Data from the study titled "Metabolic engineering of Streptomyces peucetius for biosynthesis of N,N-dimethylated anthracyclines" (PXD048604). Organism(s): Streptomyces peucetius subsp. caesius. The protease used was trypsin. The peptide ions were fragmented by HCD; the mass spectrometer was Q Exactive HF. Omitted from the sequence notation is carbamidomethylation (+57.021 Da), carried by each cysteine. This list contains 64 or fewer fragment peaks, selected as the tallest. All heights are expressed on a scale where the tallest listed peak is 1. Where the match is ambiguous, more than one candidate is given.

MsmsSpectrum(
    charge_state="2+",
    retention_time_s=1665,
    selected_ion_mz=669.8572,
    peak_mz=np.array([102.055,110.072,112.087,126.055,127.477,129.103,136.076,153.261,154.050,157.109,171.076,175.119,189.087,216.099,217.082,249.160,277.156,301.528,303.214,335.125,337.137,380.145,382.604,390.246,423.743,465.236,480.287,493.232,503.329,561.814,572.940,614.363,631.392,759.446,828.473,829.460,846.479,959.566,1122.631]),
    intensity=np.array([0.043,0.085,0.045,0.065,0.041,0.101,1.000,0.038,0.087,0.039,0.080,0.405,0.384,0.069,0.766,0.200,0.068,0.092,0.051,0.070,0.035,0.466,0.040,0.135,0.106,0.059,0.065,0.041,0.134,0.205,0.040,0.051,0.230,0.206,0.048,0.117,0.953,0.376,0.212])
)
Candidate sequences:
1. SEYLSQQLSKR	0.99
Elemental formula: C57H95N17O20
Theoretical neutral mass: 1337.6939 Da
Intensity explained: 89%
Bond coverage: 9 of 10
Precursor neutral mass: 1337.700 Da
Fragment ions:
175.119  y1
303.214  y2
390.246  y3
503.329  y4
631.392  y5
759.446  y6
846.479  y7
423.743  y7^2
959.566  y8
480.287  y8^2
1122.631  y9
561.814  y9^2
217.082  b2
380.145  b3
493.232  b4
157.109  y1-18
614.363  y5-17
828.473  y7-18
829.460  y7-17
189.087  a2
465.236  a4
216.099  internal-SQ
249.160  internal-YL-28
277.156  internal-YL
102.055  imm E
112.087  imm R-17
136.076  imm Y